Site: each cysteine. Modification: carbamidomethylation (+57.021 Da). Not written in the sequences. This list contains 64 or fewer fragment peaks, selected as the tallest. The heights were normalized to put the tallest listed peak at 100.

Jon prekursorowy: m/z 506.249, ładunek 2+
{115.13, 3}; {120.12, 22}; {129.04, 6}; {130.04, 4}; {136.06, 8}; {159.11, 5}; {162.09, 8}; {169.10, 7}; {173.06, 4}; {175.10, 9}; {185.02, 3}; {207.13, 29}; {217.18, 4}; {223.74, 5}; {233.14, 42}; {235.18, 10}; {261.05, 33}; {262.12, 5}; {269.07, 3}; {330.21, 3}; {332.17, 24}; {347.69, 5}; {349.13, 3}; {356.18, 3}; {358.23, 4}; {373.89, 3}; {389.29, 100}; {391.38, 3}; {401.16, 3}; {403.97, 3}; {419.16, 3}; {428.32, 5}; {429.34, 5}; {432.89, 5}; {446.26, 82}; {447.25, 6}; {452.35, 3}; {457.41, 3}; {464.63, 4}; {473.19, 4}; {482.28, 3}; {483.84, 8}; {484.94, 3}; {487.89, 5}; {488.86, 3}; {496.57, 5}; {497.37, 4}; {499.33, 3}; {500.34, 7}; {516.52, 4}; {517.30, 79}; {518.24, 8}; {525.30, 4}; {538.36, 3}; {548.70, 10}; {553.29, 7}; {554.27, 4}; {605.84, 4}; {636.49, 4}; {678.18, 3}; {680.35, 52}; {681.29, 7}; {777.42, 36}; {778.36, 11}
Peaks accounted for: y1 +R 175.10; y3 +SS 349.13; y4 +P 446.26; y5 +A 517.30; y6 +Y 680.35; y7 +P 777.42; y7^2 389.29; b2 +FS 235.18; b3 +P 332.17; y4-H2O 428.32; y5-H2O 499.33; b2-H2O 217.18; a2 207.13; immonium Y 136.06; y4 M+1 447.25; y5 M+1 518.24; y6 M+1 681.29; y7 M+1 778.36
Putative peptide: FSPYAPSSR
Estimated probability: 99%
Share of listed intensity explained: 63%
Cleavages seen: 6 of 8
Observed mass: 1010.483 Da
Order not fixed by the main ion series: F1-S2

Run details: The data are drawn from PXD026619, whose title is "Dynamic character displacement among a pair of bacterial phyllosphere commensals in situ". Species listed for the study: Rhizobium sp. Leaf68 and Sphingomonas sp. Leaf257. Digested with trypsin. How were the spectra acquired? On Orbitrap Fusion, using HCD. Expect fragment mass errors of up to 0.5 m/z.